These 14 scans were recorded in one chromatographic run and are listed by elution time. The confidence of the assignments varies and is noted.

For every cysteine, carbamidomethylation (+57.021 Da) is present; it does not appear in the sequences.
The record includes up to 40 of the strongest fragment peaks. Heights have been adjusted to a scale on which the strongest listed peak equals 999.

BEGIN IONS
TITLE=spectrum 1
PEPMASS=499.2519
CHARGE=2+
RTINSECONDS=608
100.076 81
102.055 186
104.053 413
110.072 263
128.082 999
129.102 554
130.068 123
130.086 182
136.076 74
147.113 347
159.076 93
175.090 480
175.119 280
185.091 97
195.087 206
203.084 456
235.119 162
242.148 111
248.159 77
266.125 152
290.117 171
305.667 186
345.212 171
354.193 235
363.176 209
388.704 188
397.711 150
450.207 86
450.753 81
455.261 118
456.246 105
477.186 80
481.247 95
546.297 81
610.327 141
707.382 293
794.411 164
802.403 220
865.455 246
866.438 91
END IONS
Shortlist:
* MASPHQPTK at M+1 (99%)
Annotation:
  129.102 y1-H2O
  175.090 a2
  203.084 b2
  104.053 M immonium
  147.113 y1
  707.382 y6
  110.072 H immonium
  865.455 y8
  354.193 y6²⁺
  363.176 internal PHQ
  388.704 y7-H2O²⁺
  305.667 y5²⁺
  130.086 y1-NH3
  345.212 y3
  290.117 b3
  794.411 y7
  235.119 internal PH
  266.125 internal HQ
  397.711 y7²⁺
  610.327 y5
  455.261 y4-H2O
  456.246 y4-NH3
  185.091 internal SP
  159.076 internal AS
  450.207 internal SPHQ
  248.159 y2

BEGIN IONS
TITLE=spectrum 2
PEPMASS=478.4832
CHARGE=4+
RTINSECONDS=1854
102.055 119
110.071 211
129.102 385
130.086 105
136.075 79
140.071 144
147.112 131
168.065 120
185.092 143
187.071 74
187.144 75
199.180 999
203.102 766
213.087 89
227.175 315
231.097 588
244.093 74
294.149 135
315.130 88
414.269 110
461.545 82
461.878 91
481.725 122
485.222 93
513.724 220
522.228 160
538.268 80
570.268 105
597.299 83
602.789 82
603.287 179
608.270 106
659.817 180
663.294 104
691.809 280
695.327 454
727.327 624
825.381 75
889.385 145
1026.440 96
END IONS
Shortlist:
* LLTEAGGEIHGSHGQEM(+15.99)K at M+1 (99%)
Annotation:
  199.180 a2
  203.102 internal TE-CO
  727.327 y14²⁺
  231.097 internal TE
  695.327 y14-CH4SO²⁺
  129.102 y1-H2O
  227.175 b2
  691.809 y13²⁺
  513.724 y9²⁺
  110.071 H immonium
  889.385 y8
  294.149 y2
  147.112 y1
  481.725 y9-CH4SO²⁺
  102.055 E immonium
  608.270 y5
  570.268 y10²⁺
  130.086 y1-NH3
  663.294 y12²⁺
  1026.440 y9
  485.222 y14³⁺
  461.878 y13³⁺ 13C
  213.087 internal TE-H2O
  315.130 internal GQE
  461.545 y13³⁺
  538.268 y10-CH4SO²⁺
  825.381 y8-CH4SO
  187.071 internal GE
  244.093 internal GGE

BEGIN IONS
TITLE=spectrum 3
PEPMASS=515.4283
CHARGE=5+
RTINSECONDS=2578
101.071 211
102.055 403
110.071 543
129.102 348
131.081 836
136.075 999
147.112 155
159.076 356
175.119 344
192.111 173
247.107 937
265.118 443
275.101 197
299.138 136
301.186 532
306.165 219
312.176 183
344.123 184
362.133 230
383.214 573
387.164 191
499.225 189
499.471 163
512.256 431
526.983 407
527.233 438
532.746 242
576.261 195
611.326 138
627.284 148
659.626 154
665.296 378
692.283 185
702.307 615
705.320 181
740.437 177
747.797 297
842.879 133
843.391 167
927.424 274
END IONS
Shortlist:
* EYSAQN(+0.98)GHGAEYLSHGSGDVEAHR at M+1 (85%)
* another sequence or form (15%)
Annotation:
  136.075 Y immonium
  131.081 internal SA-CO
  383.214 y3
  110.071 H immonium
  265.118 a2
  512.256 y4
  102.055 a1
  665.296 y19³⁺
  159.076 internal SA
  175.119 y1
  927.424 y9
  532.746 y10²⁺
  362.133 b3-H2O
  306.165 y5²⁺
  101.071 Q immonium
  275.101 b2-H2O
  576.261 y11²⁺
  312.176 y2
  192.111 y3²⁺
  611.326 y5
  842.879 y16²⁺

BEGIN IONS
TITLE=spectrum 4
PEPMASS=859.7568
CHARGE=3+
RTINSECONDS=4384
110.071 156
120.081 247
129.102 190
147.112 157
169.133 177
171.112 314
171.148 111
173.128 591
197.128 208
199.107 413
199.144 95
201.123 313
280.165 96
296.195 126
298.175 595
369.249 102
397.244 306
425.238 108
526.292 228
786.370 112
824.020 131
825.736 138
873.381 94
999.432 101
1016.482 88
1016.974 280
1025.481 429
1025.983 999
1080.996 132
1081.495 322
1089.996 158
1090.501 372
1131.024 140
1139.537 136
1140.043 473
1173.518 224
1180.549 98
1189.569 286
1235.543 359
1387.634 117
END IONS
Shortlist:
* TPVVEPAEEVHTISNWSNTHEAK at M+2 (90%)
Annotation:
  1025.983 y18²⁺ 13C
  298.175 b3
  1140.043 y20²⁺ 13C
  1025.481 y18²⁺
  199.107 b2
  1090.501 y19²⁺ 13C
  1081.495 y19-NH3²⁺
  171.112 a2
  201.123 y2-NH3
  397.244 b4
  1016.974 y18-NH3²⁺
  1173.518 y10
  197.128 internal PV
  129.102 y1-H2O
  169.133 internal PV-CO
  1089.996 y19²⁺
  147.112 y1
  110.071 H immonium
  1131.024 y20-NH3²⁺
  1139.537 y20²⁺
  1080.996 y19-H2O²⁺
  296.195 internal PVV
  786.370 y7
  171.148 internal VV-CO
  425.238 internal PVVE
  369.249 a4
  1180.549 y21-NH3²⁺
  280.165 b3-H2O
  199.144 internal VV
  1016.482 y18-H2O²⁺

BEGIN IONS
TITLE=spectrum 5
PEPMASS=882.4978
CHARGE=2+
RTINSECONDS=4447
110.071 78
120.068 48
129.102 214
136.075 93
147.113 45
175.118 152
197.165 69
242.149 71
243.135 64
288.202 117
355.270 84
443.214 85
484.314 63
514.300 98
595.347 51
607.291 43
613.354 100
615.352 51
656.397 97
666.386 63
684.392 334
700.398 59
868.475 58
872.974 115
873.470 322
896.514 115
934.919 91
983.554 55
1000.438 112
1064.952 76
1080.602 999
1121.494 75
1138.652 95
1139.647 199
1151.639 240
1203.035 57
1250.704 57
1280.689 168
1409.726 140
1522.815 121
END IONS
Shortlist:
* KLLEEAPSPALTPELR (99%)
Precursor error: -1.0 ppm
Annotation:
  1080.602 y10
  684.392 b6
  1151.639 y11
  1280.689 y12
  175.118 y1
  1409.726 y13
  1522.815 y14
  288.202 y2
  896.514 y8
  613.354 b5
  514.300 y4
  656.397 a6
  443.214 internal LEEA
  355.270 b3
  243.135 internal LE
  666.386 b6-H2O
  484.314 b4
  868.475 b8
  1250.704 b12
  983.554 y9
  595.347 b5-H2O
  615.352 y5

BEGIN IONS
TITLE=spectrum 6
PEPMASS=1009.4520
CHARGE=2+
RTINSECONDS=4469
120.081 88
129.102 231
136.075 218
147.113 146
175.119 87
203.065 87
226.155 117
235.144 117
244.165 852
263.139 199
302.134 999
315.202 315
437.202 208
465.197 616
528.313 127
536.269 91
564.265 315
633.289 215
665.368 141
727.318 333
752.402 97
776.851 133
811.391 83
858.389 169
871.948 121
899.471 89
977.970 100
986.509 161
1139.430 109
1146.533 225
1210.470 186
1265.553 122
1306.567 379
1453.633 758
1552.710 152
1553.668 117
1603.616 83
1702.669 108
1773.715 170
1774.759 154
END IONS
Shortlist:
* SDVYVFCCSFSHNVAPK at M+1 (99%)
Annotation:
  302.134 b3
  244.165 y2
  1453.633 y12
  465.197 b4
  1306.567 y11
  727.318 y12²⁺
  315.202 y3
  564.265 b5
  129.102 y1-H2O
  1146.533 y10
  136.075 Y immonium
  437.202 a4
  263.139 internal VY
  1773.715 b15
  858.389 y14²⁺
  986.509 y9
  1552.710 y13
  147.113 y1
  665.368 y6
  776.851 y13²⁺
  528.313 y5
  235.144 internal VY-CO
  226.155 y2-H2O
  752.402 y7
  536.269 a5
  899.471 y8
  120.081 F immonium
  203.065 b2
  1603.616 b13

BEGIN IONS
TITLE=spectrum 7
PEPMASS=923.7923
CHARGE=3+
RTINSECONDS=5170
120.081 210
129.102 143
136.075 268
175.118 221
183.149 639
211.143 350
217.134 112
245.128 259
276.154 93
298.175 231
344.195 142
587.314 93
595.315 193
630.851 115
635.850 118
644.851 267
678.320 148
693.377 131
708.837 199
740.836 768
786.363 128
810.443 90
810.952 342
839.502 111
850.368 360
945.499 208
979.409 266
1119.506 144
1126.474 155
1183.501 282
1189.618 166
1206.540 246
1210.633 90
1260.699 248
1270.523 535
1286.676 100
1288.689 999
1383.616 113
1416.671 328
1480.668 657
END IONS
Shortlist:
* NFIMALLLSEGVPVFNMGDEYGHSK at M+1 (30%)
* FPSPSVQYLWEFGSLSHFIEDRK (10%)
* another sequence or form (60%)
More than one sequence is compatible with the scan.
Annotation, assuming the first:
  1288.689 b12
  740.836 y13²⁺
  1480.668 y13
  136.075 Y immonium
  120.081 F immonium
  1189.618 b11
  129.102 y1-H2O
  1383.616 y12

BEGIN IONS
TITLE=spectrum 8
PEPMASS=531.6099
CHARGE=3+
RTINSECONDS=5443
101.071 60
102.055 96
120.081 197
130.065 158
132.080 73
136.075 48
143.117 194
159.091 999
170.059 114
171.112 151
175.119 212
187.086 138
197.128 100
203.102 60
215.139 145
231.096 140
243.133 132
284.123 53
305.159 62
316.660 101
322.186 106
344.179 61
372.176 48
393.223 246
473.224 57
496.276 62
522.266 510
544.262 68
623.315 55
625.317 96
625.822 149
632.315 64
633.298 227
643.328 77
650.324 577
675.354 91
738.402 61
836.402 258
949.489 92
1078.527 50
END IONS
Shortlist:
* VATELELWQEAFR at M+1 (99%)
Annotation:
  159.091 W immonium
  650.324 y5
  522.266 y4
  836.402 y6
  393.223 y3
  633.298 y5-NH3
  175.119 y1
  120.081 F immonium
  143.117 a2
  171.112 b2
  215.139 internal EL-CO
  231.096 internal TE
  243.133 internal EL
  322.186 y2
  316.660 y5-H2O²⁺
  102.055 E immonium
  625.317 b6-H2O
  949.489 y7
  643.328 b6
  632.315 y5-H2O
  305.159 y2-NH3
  496.276 b5-H2O
  738.402 b7-H2O
  344.179 internal TEL
  101.071 Q immonium
  203.102 internal TE-CO
  473.224 internal TELE
  1078.527 y8
  372.176 internal ELE

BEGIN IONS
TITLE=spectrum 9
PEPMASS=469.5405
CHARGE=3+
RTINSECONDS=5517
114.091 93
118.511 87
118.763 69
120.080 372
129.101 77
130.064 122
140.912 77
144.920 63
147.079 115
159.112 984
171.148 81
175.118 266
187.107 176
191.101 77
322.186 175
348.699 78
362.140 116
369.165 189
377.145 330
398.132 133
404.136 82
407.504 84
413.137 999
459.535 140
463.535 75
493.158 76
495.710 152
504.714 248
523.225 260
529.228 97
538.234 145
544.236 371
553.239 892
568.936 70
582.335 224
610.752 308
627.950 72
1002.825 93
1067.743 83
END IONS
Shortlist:
* SVDPSWDLFFR and a calcium ion in place of two protons (+37.947 Da), position not fixed by the fragments (90%)
Annotation:
  159.112 a2
  553.239 y8²⁺
  120.080 F immonium
  544.236 y8-H2O²⁺
  610.752 y9²⁺
  175.118 y1
  504.714 y7²⁺
  582.335 y4
  369.165 y8³⁺
  187.107 b2
  322.186 y2
  495.710 y7-H2O²⁺
  407.504 y9³⁺
  463.535 precursor-H2O³⁺

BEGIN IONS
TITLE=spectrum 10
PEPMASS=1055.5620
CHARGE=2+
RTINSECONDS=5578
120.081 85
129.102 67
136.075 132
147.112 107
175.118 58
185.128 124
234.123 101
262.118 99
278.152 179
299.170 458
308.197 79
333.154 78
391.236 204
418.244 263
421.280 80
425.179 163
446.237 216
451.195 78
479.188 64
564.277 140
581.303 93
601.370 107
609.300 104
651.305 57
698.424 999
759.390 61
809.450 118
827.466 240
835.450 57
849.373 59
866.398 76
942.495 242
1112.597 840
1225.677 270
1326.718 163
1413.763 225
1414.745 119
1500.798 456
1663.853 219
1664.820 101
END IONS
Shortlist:
* LANFYSSTLGLDEPPLLMK at M+1 (90%)
Annotation:
  698.424 y6
  1112.597 y10
  299.170 b3
  1500.798 y14
  1225.677 y11
  418.244 a4
  942.495 y8
  827.466 y7
  1413.763 y13
  1663.853 y15
  446.237 b4
  391.236 y3
  278.152 y2
  425.179 internal NFY
  1326.718 y12
  136.075 Y immonium
  185.128 b2
  809.450 y7-H2O
  147.112 y1
  601.370 y5
  609.300 b5
  234.123 internal NF-CO
  262.118 internal NF
  581.303 a5
  120.081 F immonium
  421.280 internal PPLL
  308.197 internal PPL
  333.154 internal ANF
  866.398 b8-H2O
  129.102 y1-H2O

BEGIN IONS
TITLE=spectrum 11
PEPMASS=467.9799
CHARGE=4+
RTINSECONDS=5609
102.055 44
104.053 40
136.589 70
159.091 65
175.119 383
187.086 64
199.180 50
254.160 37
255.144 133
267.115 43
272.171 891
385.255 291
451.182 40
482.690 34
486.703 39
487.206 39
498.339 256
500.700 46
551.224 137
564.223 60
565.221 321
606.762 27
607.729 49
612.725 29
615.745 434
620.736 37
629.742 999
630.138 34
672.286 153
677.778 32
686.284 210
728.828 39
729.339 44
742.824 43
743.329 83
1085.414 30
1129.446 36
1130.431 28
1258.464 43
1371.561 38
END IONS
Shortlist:
* MYGPTIPMAEEILIPR, carrying a calcium ion in place of two protons (+37.947 Da) at an undetermined site (40%)
* another sequence or form (60%)
Annotation:
  272.171 y2
  175.119 y1
  385.255 y3
  498.339 y4
  255.144 y2-NH3
  136.589 y2²⁺
  102.055 E immonium
  267.115 a2
  104.053 M immonium
  1371.561 b12
  254.160 y2-H2O

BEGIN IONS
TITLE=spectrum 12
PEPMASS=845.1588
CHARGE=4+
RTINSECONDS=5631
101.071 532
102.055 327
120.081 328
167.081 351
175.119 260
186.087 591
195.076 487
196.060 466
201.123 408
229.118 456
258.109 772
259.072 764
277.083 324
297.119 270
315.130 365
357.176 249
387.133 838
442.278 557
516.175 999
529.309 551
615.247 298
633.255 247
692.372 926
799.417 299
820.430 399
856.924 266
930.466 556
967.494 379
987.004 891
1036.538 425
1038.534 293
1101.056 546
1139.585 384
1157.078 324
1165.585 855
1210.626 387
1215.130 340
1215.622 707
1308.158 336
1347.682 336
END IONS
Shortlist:
* EM(+15.99)QEVEGQVEEVLFDHLHATAFQYSPLGR at M+2 (98%)
Annotation:
  516.175 b4-H2O
  692.372 y6
  987.004 y17²⁺
  1165.585 y20²⁺
  387.133 b3-H2O
  258.109 internal QE
  259.072 b2-H2O
  1215.622 y21²⁺ 13C
  186.087 internal GQ
  442.278 y4
  930.466 y16²⁺
  529.309 y5
  1101.056 y19²⁺
  101.071 Q immonium
  229.118 internal EV
  1036.538 y18²⁺
  201.123 internal EV-CO
  820.430 y7
  1210.626 y11
  1139.585 y10
  967.494 y8
  315.130 internal EGQ
  1215.130 y21²⁺
  1347.682 y12
  120.081 F immonium
  102.055 a1
  1157.078 y20-NH3²⁺
  277.083 b2
  799.417 y14²⁺
  615.247 b5-H2O
  1038.534 y9
  297.119 internal EGQ-H2O
  856.924 y15²⁺
  175.119 y1
  357.176 internal QEV
  633.255 b5

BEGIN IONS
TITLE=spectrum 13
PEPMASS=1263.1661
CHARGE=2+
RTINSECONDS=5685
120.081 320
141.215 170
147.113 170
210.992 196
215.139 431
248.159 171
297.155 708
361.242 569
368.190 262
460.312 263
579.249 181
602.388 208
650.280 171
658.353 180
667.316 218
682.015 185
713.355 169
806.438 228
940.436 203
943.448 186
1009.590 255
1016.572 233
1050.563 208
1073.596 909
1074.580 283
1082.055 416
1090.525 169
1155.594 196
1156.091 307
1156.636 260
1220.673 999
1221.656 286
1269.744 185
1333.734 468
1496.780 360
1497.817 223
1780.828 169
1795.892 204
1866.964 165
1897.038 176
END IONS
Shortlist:
* TLFPAQANNAYIFGPIGM(+15.99)AAVLTK at M+1 (99%)
Annotation:
  1220.673 y12
  1073.596 y11
  297.155 internal PAQ
  361.242 y3
  1333.734 y13
  215.139 b2
  1082.055 y21²⁺
  120.081 F immonium
  1156.091 y22²⁺ 13C
  460.312 y4
  368.190 internal PAQA
  1016.572 y10
  806.438 y8
  602.388 y6
  940.436 b9-NH3
  1155.594 y22²⁺
  1269.744 y13-CH4SO
  658.353 b6
  248.159 y2
  147.113 y1
  1866.964 y18

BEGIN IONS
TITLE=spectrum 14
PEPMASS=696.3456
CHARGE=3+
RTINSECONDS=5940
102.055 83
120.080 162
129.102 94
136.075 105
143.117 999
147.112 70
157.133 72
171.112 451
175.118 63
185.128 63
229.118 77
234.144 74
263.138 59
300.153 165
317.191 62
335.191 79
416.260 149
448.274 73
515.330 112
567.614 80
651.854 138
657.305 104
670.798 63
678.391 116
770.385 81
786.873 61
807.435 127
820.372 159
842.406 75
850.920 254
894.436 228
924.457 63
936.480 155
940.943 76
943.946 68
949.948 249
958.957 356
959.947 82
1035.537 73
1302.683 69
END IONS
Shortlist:
* AVESPFSLSAIAEALDITSK with a calcium ion in place of two protons (+37.947 Da) (unlocalised) (40%)
* another sequence or form (60%)
Annotation:
  143.117 a2
  171.112 b2
  958.957 y18²⁺
  850.920 y16²⁺
  949.948 y18-H2O²⁺
  894.436 y17²⁺
  300.153 b3
  120.080 F immonium
  129.102 y1-H2O
  102.055 E immonium
  335.191 y3
  229.118 internal VE
  842.406 y16-NH3²⁺
  234.144 y2
  448.274 y4
  157.133 internal AI-CO
  147.112 y1
  185.128 internal AI

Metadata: The sample comes from Marchantia polymorpha. Sample details: run type: fraction series; material: thallus with rhizoids; pooled conditions: Tak-1, Tak-2, Mpfer-1, Mpmri-1; extract: strong cation exchange fractionation; fraction: SCX fraction 8. Proteins were proteolysed with trypsin. Mass spectrometer: Q Exactive Plus. Fragmentation method: HCD.